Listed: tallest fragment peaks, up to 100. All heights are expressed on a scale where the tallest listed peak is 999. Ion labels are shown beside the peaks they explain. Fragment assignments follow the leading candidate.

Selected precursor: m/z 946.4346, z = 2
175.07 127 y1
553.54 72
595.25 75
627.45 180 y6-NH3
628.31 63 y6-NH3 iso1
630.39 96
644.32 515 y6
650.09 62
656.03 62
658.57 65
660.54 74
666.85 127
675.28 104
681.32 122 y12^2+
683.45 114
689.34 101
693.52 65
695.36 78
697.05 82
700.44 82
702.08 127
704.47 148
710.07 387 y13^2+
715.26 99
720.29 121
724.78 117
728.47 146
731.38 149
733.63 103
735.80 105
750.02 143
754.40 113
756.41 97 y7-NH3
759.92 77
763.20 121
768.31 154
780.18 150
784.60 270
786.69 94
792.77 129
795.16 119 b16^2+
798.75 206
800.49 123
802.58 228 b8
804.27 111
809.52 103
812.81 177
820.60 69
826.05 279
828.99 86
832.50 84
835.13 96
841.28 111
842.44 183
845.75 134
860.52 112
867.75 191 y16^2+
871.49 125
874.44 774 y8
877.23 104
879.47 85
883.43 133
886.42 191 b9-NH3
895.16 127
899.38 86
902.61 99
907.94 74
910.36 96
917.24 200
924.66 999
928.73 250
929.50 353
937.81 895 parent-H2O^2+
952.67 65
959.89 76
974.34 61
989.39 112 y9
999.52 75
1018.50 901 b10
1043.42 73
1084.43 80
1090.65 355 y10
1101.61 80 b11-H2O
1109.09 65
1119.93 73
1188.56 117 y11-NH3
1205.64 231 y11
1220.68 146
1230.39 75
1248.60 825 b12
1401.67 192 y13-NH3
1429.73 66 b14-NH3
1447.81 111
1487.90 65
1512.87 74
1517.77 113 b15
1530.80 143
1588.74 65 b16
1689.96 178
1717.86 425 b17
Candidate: TGSVEGRDTDTEPTAAER
Match probability: 99%
Mods: none
Chemical formula: C74H122N24O34
Error: -0.5 ppm
Cleavages seen: 11 of 17
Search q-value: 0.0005
Residues the ladder does not order: T1-G2, S3-E5, T11-E12, P13-A15

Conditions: The sample: run type: fraction series; organism: Candidatus Nanohaloarchaeum antarcticus with Halorubrum lacusprofundi (enrichment co-culture); material: cells (whole cell protein extract); extract: SDS-PAGE gel slice, in-gel trypsin digest; fraction: gel slice 52-95 kDa. Digestion was done with trypsin. Data were collected on Orbitrap Fusion Lumos. Fragment m/z values are accurate only to about 0.5.